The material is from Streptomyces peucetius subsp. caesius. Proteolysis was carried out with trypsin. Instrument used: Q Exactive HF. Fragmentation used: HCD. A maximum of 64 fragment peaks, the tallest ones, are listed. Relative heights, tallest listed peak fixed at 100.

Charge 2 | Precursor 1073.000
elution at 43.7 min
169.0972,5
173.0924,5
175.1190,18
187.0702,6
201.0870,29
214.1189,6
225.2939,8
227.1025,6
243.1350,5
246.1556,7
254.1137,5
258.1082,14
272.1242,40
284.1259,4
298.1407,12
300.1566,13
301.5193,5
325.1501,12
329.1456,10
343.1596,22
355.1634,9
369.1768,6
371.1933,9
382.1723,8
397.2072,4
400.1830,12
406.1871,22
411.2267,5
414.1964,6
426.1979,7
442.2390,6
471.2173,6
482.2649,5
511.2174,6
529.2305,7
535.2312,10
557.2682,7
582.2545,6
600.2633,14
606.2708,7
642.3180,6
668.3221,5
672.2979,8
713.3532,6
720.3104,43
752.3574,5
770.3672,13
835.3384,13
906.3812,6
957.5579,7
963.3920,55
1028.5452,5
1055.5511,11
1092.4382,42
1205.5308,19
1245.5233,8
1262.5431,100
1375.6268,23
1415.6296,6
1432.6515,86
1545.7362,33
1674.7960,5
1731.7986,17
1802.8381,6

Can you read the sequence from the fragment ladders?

Since the precursor at m/z 1073.000 has charge 2+, its neutral mass is 2143.985 Da.

Start at 19.018 (water plus a proton) and follow the y series from the C-terminus:
y1 175.1190: +156.1012 = R
y2 246.1556: +71.0366 = A
y3 406.1871: +160.0315 = C(+57.02)
y4 535.2312: +129.0441 = E
y5 606.2708: +71.0396 = A
y6 720.3104: +114.0396 = N
y7 835.3384: +115.0280 = D
y8 906.3812: +71.0428 = A
y9 963.3920: +57.0108 = G
y10 1092.4382: +129.0462 = E
y11 1205.5308: +113.0926 = L/I
y12 1262.5431: +57.0123 = G
y13 1375.6268: +113.0837 = L/I
y14 1432.6515: +57.0247 = G
y15 1545.7362: +113.0847 = L/I
y 1731.7986: +186.0624 = possibly W, or A + D, or E + G (order not shown)
y 1802.8381: +71.0395 = A
Remaining mass between the last y ion and MH+: 342.15 = an unresolved gap

Reading from the N-terminal end, the b series starts at a proton (1.007):
b2 201.0870: +200.0797 = possibly A + E (order not shown)
b3 272.1242: +71.0372 = A
b4 343.1596: +71.0354 = A
b5 414.1964: +71.0368 = A
b6 471.2173: +57.0209 = G
b7 600.2633: +129.0460 = E
b8 713.3532: +113.0899 = L/I
b9 770.3672: +57.0140 = G

Reading, N- to C-terminus: [200.0797 Da]AAAGELGLGLEGADNAEC[Carbamidomethyl]AR (unresolved stretches are given as masses). L is written for L/I.

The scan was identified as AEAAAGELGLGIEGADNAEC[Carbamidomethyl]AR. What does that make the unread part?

AE accounts for the 200.0797 gap (calc. 200.080).
Calculated mass 2143.980 Da; observed 2143.985 Da.

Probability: 99%
Ions assigned:
* 1262.5431 = y12+
* 1432.6515 = y14+
* 963.3920 = y9+
* 720.3104 = y6+
* 1092.4382 = y10+
* 272.1242 = b3+
* 1545.7362 = y15+
* 201.0870 = b2+
* 1375.6268 = y13+
* 343.1596 = b4+
* 406.1871 = y3+
* 1205.5308 = y11+
* 175.1190 = y1+
* 1731.7986 = y17+
* 600.2633 = b7+
* 258.1082 = AGE internal
* 835.3384 = y7+
* 770.3672 = b9+
* 300.1566 = GEL internal
* 325.1501 = b4-H2O+
* 535.2312 = y4+
* 329.1456 = AAGE internal
* 371.1933 = AGEL internal
* 1245.5233 = y12-NH3+
* 246.1556 = y2+
* 606.2708 = y5+
* 414.1964 = b5+
* 1802.8381 = y18+
* 906.3812 = y8+
* 713.3532 = b8+
* 582.2545 = b7-H2O+
* 1415.6296 = y14-NH3+
* 471.2173 = b6+
* 214.1189 = AAA internal
* 187.0702 = GE internal
* 173.0924 = a2+
* 254.1137 = b3-H2O+
* 243.1350 = EL internal
* 752.3574 = b9-H2O+